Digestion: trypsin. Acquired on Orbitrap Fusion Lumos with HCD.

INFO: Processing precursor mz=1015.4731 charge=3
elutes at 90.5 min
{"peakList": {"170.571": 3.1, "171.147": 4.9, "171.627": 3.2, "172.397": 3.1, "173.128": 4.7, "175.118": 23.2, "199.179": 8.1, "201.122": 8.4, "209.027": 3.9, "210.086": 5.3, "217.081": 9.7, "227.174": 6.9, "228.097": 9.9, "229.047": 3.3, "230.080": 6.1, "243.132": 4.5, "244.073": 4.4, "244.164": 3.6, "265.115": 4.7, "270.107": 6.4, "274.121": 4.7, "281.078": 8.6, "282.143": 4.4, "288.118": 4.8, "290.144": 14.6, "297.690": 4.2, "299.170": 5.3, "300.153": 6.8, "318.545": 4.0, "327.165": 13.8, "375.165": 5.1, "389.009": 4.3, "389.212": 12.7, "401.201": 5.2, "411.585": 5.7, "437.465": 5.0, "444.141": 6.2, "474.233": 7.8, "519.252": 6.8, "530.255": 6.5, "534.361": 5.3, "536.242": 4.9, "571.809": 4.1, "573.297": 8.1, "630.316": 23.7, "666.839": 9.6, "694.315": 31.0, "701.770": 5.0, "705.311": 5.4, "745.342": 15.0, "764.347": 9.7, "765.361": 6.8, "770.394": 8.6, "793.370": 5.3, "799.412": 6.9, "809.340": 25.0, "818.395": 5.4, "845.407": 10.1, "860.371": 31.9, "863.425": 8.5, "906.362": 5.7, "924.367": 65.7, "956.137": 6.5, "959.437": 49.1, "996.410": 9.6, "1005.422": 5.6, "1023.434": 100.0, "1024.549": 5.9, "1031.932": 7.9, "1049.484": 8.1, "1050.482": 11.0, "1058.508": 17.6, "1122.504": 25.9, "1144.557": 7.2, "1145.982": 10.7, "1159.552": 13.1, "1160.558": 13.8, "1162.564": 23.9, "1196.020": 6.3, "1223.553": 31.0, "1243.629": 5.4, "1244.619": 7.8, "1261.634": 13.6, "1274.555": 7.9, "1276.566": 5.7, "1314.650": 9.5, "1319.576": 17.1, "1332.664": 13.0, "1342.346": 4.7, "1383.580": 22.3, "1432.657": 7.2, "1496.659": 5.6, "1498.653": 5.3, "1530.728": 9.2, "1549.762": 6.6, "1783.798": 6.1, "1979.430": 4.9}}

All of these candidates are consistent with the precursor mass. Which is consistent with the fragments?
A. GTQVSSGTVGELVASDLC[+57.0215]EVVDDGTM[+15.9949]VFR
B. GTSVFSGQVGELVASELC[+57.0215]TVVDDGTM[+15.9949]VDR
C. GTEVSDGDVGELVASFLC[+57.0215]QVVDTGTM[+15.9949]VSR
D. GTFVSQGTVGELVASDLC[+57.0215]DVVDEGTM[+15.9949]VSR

The answer is B.

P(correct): 0.99
Annotated peaks: 173.128 = internal TV-CO; 175.118 = y1; 201.122 = internal TV; 217.081 = internal SE; 228.097 = b3-H2O; 243.132 = internal EL; 270.107 = internal ASE-H2O; 274.121 = internal LC[+57.0215]; 282.143 = internal GEL-H2O; 288.118 = internal ASE; 290.144 = y2; 300.153 = internal GEL; 327.165 = b4-H2O; 375.165 = internal LC[+57.0215]T; 389.212 = y3; 401.201 = internal ASEL; 474.233 = b5-H2O; 536.242 = y4; 573.297 = y5-CH4SO; 630.316 = y6-CH4SO; 694.315 = y6; 745.342 = y7-CH4SO; 764.347 = b8; 809.340 = y7; 845.407 = b9-H2O; 860.371 = y8-CH4SO; 863.425 = b9; 906.362 = y8-H2O; 924.367 = y8; 959.437 = y9-CH4SO; 1005.422 = y9-H2O; 1023.434 = y9; 1049.484 = b11; 1058.508 = y10-CH4SO; 1122.504 = y10; 1144.557 = b12-H2O; 1159.552 = y11-CH4SO; 1160.558 = y11-CH4SO iso1; 1162.564 = b12; 1223.553 = y11; 1243.629 = b13-H2O; 1244.619 = b13-NH3; 1261.634 = b13; 1314.650 = b14-H2O; 1319.576 = y12-CH4SO; 1332.664 = b14; 1383.580 = y12; 1432.657 = y13-CH4SO; 1496.659 = y13; 1530.728 = b16-H2O